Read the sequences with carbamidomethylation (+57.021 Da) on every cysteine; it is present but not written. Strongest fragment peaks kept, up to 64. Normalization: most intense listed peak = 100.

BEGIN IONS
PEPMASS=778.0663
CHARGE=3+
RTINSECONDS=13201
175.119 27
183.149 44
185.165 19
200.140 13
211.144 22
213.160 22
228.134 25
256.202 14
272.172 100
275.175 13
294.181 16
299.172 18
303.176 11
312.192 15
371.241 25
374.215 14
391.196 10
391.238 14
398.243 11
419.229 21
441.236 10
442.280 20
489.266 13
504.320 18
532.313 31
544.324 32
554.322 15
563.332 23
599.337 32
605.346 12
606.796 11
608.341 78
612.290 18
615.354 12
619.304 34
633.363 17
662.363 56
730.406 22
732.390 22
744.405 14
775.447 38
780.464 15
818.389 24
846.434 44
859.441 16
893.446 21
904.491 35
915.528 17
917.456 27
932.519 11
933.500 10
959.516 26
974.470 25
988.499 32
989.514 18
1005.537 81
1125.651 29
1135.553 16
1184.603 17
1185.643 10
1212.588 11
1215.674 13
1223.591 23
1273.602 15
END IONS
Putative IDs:
#1 INYCLIVGGTGPLDEWGIAGAR 90%
Calculated mass: 2331.1682 Da; Share of listed intensity explained: 15%; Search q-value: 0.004; Neutral mass: 2331.177 Da; Specificity: one end was not made by the enzyme; Residues the ladder does not order: I1-N2, C4-G8, G9-G11, P12-L13, G17-I18, G20-A21
Identified fragments:
* 175.119 = y1
* 200.140 = a2
* 228.134 = b2
* 303.176 = y3
* 374.215 = y4
* 391.196 = b3
* 544.324 = y6
* 730.406 = y7
* 859.441 = y8
* 933.500 = b8
* 974.470 = y9
* 1184.603 = y11

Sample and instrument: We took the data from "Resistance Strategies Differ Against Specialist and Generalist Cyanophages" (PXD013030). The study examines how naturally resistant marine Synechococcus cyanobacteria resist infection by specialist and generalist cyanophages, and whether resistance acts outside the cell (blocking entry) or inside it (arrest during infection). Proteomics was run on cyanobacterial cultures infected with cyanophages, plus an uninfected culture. Proteolysis was carried out with trypsin. Mass spectrometer Q Exactive, fragmentation HCD.